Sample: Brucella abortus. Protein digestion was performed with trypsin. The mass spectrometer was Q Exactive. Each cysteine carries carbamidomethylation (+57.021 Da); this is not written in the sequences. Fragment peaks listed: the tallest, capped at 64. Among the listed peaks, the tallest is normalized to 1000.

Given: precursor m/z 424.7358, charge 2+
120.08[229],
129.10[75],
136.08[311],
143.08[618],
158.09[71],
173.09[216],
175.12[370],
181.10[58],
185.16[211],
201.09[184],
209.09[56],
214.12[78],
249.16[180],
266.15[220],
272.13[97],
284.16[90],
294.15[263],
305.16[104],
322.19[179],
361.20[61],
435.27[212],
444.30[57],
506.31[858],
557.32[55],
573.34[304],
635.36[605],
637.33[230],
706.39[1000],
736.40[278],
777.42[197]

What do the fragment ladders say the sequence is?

The precursor at m/z 424.7358, charge 2+, has a neutral mass of 847.457 Da.

y series, read from the C-terminus, starting from water plus a proton (19.018):
y1 175.12: +156.10 = R
y2 322.19: +147.07 = F
y3 435.27: +113.08 = L/I
y4 506.31: +71.04 = A
y5 635.36: +129.05 = E
y6 706.39: +71.03 = A
y7 777.42: +71.03 = A
The whole peptide (MH+) lies 71.04 above the last y ion, matching A

b series, reading in from the N-terminus, initial value a proton (1.007):
b2 143.08: +142.07 = possibly A + A
b3 214.12: +71.04 = A

The peptide matched here is AAAEALFR; its mass is calculated as 847.455 Da. The masses do not tell L from I, so that choice is not read from the ladders.

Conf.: 0.99
Annotated peaks: F immonium at 120.08 | b2 at 143.08 | y1-NH3 at 158.09 | int AE-CO at 173.09 | y1 at 175.12 | int AE at 201.09 | b3 at 214.12 | int AAE at 272.13 | y2-NH3 at 305.16 | y2 at 322.19 | y3 at 435.27 | y4 at 506.31 | y5 at 635.36 | y6 at 706.39 | y7 at 777.42